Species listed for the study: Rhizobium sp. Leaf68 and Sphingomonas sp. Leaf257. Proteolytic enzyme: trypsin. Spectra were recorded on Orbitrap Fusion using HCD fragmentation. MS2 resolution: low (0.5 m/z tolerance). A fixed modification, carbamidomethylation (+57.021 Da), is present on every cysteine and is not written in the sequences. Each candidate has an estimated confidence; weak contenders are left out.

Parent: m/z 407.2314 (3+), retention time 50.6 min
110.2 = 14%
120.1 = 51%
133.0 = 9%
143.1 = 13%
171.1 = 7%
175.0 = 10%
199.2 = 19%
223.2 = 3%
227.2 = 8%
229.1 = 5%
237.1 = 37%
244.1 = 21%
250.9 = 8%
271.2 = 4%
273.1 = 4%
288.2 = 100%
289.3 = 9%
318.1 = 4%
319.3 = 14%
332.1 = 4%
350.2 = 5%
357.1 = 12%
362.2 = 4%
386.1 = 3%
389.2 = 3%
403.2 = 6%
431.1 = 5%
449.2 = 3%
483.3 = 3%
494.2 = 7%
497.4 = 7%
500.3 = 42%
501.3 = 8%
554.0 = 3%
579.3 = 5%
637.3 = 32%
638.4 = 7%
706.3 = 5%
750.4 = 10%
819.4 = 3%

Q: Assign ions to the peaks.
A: 175.0 y1 +R | 288.2 y2 +L | 403.2 y3 +D | 500.3 y4 +P | 637.3 y5 +H | 319.3 y5^2+ | 750.4 y6 +I | 497.4 y8^2+ +DQ | 554.0 y9^2+ +L | 227.2 b2 +IL | 271.2 y2-17 | 483.3 y4-17 | 199.2 a2 | 110.2 imm(H) | 501.3 y4 isotope | 638.4 y5 isotope

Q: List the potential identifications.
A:
#1 ILDQIHPDLR (99%)

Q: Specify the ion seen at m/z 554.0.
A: Identity of m/z 554.0: y9^2+ - the last 9 residues (LDQIHPDLR), charge 2+.

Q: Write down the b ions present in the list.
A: b2.

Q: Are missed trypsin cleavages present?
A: Missed sites: 0.